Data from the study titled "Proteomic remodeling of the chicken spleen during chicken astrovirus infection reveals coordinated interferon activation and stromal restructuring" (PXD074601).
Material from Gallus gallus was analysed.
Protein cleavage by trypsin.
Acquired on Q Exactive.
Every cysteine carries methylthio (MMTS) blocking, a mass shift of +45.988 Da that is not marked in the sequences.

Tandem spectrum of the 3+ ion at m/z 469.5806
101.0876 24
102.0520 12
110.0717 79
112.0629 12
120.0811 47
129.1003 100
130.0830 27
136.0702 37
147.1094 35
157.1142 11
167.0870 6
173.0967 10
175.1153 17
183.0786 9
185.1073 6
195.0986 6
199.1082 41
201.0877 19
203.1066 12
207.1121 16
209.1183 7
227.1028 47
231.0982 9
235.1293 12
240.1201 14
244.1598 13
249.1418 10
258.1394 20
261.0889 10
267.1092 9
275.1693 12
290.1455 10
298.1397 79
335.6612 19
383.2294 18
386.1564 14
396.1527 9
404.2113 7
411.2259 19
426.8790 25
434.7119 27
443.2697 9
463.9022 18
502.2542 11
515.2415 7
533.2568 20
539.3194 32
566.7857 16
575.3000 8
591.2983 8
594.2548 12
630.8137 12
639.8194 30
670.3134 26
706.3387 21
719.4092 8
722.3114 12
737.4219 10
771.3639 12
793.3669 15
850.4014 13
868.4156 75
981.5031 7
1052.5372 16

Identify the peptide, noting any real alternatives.
KPEALPTHEEQK (prob. 0.99)

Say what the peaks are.
110.07 → immonium H
298.14 → internal-PEA
868.42 → y7
539.32 → b5
639.82 → y11^2
434.71 → y7^2
670.31 → y5
426.88 → y11^3
533.26 → y4
411.23 → internal-PEAL
335.66 → y5^2
463.90 → parent-NH3^3
383.23 → internal-ALPT
566.79 → b10^2
1052.54 → y9
850.40 → y7-H2O
722.31 → internal-PTHEEQ
275.17 → y2
771.36 → y6
594.25 → internal-PTHEE
630.81 → b11^2
737.42 → b7
396.15 → internal-HEE
591.30 → y10^2
719.41 → b7-H2O
981.50 → y8
404.21 → y3
515.24 → y4-H2O